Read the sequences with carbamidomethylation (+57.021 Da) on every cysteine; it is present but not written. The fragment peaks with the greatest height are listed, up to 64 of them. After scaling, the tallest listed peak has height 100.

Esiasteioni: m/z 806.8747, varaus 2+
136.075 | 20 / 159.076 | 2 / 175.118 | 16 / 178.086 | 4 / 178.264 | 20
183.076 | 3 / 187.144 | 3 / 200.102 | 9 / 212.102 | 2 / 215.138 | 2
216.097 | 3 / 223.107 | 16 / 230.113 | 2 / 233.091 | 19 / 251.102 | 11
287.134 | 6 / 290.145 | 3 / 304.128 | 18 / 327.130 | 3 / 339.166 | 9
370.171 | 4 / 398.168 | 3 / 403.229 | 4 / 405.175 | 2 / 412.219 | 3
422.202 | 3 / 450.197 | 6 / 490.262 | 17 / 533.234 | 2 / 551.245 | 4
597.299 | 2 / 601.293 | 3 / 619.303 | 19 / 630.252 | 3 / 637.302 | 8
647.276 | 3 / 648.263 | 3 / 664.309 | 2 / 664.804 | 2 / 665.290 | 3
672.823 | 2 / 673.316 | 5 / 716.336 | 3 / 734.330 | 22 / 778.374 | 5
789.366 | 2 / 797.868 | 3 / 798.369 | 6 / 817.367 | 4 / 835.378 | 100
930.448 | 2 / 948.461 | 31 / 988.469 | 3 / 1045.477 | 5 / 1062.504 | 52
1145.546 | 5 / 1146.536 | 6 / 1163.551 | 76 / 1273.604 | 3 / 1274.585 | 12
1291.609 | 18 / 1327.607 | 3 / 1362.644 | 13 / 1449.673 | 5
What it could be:
- YSAQTNITDESLDR - 0.99
PTMs: none
Elemental formula: C66H105N19O28
Calculated monoisotopic mass: 1611.7376 Da
Precursor mass error: -1.7 ppm
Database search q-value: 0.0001
Source protein: Microtubule associated protein 1A (MAP1A, A0A096NSP2)
Measured neutral mass: 1611.735 Da
Assigned peaks: 136.075 is Imm-Y | 159.076 is int. SA | 175.118 is y1 | 187.144 is int. IT-CO | 200.102 is int. AQ | 212.102 is int. QT-H2O | 215.138 is int. IT | 216.097 is int. TN | 223.107 is a2 | 230.113 is int. QT | 233.091 is b2-H2O | 251.102 is b2 | 287.134 is int. SAQ | 290.145 is y2 | 304.128 is b3-H2O | 403.229 is y3 | 422.202 is a4 | 450.197 is b4 | 490.262 is y4 | 533.234 is b5-H2O | 551.245 is b5 | 601.293 is y5-H2O | 619.303 is y5 | 637.302 is y11-H2O^2+ | 647.276 is b6-H2O | 648.263 is b6-NH3 | 665.290 is b6 | 672.823 is y12-H2O^2+ | 673.316 is y12-NH3^2+ | 716.336 is y13-H2O^2+ | 734.330 is y6 | 778.374 is b7 | 797.868 is precursor-H2O^2+ | 798.369 is precursor-NH3^2+ | 817.367 is y7-H2O | 835.378 is y7 | 930.448 is y8-H2O | 948.461 is y8 | 1045.477 is y9-NH3 | 1062.504 is y9 | 1145.546 is y10-H2O | 1163.551 is y10 | 1273.604 is y11-H2O | 1274.585 is y11-NH3 | 1291.609 is y11 | 1362.644 is y12 | 1449.673 is y13

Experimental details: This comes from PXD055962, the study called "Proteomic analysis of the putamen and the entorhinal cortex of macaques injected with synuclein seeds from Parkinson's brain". Sample details: organism: Papio (baboon). The digestion used trypsin. The spectra come from Orbitrap Fusion Lumos, and fragmentation was by HCD.